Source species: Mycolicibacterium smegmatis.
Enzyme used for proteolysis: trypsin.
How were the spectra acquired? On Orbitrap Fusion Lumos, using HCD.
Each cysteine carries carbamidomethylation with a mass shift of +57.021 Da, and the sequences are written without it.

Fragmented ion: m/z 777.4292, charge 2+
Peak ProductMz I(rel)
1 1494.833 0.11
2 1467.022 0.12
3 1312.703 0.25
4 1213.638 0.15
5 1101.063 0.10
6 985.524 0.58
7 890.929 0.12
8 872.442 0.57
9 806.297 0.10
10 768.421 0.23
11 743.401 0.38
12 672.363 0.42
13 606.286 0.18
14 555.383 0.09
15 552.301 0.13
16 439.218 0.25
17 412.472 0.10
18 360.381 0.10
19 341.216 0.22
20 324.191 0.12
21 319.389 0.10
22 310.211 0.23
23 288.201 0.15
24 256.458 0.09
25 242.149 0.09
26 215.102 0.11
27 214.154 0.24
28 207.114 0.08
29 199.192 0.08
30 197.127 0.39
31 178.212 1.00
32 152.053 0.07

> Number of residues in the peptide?
The peptide has 14 residues.

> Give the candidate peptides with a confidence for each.
  QLVDLLEAGTPELR - very strong

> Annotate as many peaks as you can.
a2 at 214.15, internal-VD at 215.10, b2 at 242.15, y2 at 288.20, b3-17 at 324.19, b3 at 341.22, b4-17 at 439.22, b5-17 at 552.30, y6 at 672.36, y7 at 743.40, parent-18^2 at 768.42, y8 at 872.44, y9 at 985.52, y11 at 1213.64, y12 at 1312.70

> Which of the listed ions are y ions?
y2, y6, y7, y8, y9, y11 and y12.

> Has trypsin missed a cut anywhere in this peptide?
No missed sites.

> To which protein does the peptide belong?
Hydrogenase expression/formation protein HypD (MSMEI_2218, I7FIS4), residues 231 to 244.

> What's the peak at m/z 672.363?
m/z 672.363: y6, the last 6 residues (GTPELR), charge 1+.